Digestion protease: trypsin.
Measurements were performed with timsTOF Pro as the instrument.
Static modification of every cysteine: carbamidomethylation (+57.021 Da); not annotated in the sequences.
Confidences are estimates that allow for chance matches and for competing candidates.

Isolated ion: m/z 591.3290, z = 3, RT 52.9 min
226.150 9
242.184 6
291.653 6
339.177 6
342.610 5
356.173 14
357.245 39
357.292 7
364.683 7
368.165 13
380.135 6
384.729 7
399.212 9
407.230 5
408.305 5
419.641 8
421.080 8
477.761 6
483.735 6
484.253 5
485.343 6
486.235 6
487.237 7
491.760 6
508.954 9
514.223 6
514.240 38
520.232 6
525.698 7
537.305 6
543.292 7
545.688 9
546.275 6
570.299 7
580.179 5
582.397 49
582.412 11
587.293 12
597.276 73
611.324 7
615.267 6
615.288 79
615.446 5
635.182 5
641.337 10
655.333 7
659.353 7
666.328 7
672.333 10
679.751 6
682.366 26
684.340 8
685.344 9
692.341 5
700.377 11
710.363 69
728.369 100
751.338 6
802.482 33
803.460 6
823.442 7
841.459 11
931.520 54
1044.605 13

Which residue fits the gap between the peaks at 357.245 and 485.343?
That is a gap of 128.098, so it matches lysine (K) (residue mass 128.095).

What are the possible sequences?
SAAHFTLIEGYPKPLK, probability 99%

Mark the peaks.
- 728.369: b7
- 615.288: b6
- 597.276: b6-H2O
- 710.363: b7-H2O
- 931.520: y8
- 582.397: y5
- 357.245: y3
- 514.240: b5
- 802.482: y7
- 356.173: AHF internal
- 1044.605: y9
- 587.293: a6
- 841.459: b8
- 700.377: a7
- 364.683: b7^2
- 823.442: b8-H2O
- 485.343: y4
- 242.184: y2-H2O

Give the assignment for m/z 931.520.
m/z 931.520 is identified as y8, representing the last 8 residues (EGYPKPLK), charge 1+.

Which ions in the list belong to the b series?
b5, b6, b7 and b8.